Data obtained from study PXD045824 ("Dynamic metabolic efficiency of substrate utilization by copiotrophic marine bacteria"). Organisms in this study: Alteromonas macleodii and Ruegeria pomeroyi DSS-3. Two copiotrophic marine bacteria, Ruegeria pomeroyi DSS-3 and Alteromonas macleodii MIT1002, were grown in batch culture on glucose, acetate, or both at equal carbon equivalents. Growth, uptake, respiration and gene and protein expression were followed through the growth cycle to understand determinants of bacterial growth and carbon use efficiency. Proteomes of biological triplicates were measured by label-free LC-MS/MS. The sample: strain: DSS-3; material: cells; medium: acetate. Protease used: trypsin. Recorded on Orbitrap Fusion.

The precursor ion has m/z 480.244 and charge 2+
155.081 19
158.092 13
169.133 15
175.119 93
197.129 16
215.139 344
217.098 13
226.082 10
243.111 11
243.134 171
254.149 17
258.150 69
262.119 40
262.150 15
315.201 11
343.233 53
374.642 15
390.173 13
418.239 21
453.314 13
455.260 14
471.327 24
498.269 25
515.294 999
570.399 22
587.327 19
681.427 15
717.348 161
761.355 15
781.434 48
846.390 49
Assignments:
155.081	int PG
158.092	y(1)-NH3
175.119	y(1)
215.139	a(2)
243.134	b(2)
254.149	int PGV
258.150	y(5)++
262.150	y(2)
418.239	y(4)
498.269	y(5)-NH3
515.294	y(5)
717.348	y(7)
846.390	y(8)
Plausible peptides:
- LESDPGVSR | secure, 99%
Modifications: none
Chemical formula: C39H66N12O16
Monoisotopic mass: 958.4720 Da
Matched intensity: 84%
Source protein: ABC transporter, permease protein (SPO0433, Q5LWA9)
Species: Ruegeria pomeroyi
Observed mass: 958.473 Da
Stretches of unproven order: S3-D4, G6-V7